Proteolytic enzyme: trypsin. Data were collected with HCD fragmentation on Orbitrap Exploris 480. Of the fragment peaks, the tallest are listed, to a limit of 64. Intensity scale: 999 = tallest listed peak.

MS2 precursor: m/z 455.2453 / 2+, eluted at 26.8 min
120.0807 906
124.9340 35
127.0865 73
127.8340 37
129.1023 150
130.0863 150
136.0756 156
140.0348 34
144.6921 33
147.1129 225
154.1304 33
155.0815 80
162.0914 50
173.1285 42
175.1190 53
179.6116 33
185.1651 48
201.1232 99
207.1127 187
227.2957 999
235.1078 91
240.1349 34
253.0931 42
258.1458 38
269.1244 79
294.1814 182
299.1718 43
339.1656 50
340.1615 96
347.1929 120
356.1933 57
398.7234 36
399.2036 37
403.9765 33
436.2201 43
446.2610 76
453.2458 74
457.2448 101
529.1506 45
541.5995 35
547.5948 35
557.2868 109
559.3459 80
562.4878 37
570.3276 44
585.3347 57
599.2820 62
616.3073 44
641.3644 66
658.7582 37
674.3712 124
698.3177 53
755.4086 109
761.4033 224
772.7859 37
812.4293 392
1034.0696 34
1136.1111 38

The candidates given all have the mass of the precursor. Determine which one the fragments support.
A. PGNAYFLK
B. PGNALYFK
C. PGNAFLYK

B, i.e. PGNALYFK. Matches among the b and y ions: 8 for A, 12 for B and 8 for C.

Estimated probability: 99%
Fragment matches: 120.0807 -> immonium F, 812.4293 -> y7, 147.1129 -> y1, 294.1814 -> y2, 136.0756 -> immonium Y, 130.0863 -> y1-17, 129.1023 -> y1-18, 755.4086 -> y6, 457.2448 -> y3, 340.1615 -> b4, 155.0815 -> b2, 269.1244 -> b3, 453.2458 -> b5, 127.0865 -> a2, 641.3644 -> y5, 599.2820 -> b6-17, 356.1933 -> int(GNAL), 570.3276 -> y4, 616.3073 -> b6, 436.2201 -> b5-17, 299.1718 -> int(NAL)